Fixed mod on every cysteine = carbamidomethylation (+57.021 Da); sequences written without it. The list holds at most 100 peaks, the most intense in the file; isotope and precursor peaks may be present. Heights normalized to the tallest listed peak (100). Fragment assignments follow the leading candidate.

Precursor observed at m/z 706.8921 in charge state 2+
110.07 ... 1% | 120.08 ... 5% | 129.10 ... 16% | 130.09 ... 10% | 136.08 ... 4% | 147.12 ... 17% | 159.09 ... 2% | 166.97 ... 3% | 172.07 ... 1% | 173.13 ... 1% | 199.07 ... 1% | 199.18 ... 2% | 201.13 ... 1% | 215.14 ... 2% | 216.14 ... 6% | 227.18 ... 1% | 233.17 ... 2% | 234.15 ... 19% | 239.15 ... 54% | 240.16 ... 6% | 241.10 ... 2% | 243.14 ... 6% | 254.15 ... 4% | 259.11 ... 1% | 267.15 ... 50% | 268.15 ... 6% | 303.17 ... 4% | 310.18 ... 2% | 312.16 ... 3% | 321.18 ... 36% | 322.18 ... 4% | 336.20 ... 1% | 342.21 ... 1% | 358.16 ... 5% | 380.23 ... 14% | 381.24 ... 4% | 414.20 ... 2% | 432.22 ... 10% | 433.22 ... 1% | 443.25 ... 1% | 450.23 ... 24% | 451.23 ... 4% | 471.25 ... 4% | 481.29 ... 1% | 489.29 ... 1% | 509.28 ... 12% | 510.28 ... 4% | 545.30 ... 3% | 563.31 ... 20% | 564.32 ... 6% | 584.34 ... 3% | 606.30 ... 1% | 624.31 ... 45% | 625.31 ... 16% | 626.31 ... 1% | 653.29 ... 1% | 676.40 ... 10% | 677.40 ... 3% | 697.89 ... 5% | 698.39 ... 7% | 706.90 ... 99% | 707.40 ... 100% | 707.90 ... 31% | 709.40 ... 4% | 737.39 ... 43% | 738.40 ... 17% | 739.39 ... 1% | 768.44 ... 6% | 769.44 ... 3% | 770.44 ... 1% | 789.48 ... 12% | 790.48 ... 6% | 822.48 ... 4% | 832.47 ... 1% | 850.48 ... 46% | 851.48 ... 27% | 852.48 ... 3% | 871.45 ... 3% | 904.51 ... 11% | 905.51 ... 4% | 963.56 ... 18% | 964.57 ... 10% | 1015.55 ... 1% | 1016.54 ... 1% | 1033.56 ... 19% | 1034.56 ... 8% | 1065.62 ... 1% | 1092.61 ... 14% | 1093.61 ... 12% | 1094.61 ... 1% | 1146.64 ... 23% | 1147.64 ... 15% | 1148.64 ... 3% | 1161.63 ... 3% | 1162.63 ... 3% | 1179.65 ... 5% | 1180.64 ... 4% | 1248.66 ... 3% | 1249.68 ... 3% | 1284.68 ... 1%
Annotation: y1 +K at 147.12, y2 +Y at 310.18, y1-NH3 at 130.09, b10-H2O at 1248.66, precursor-H2O++ at 697.89, immonium Y at 136.08, precursor-H2O++ isotope at 698.39
Peptide matches:
#1 (carb)-M(ox)MKLIINSLYK (65%)
#2 (carb)-MM(ox)KLIINSLYK (20%)
#3 something else (15%)
Localization is not certain.
Measured neutral mass: 1411.770 Da

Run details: The biological source of the sample is Homo sapiens. The protein sample was treated with trypsin for digestion. Fragmentation was carried out by HCD.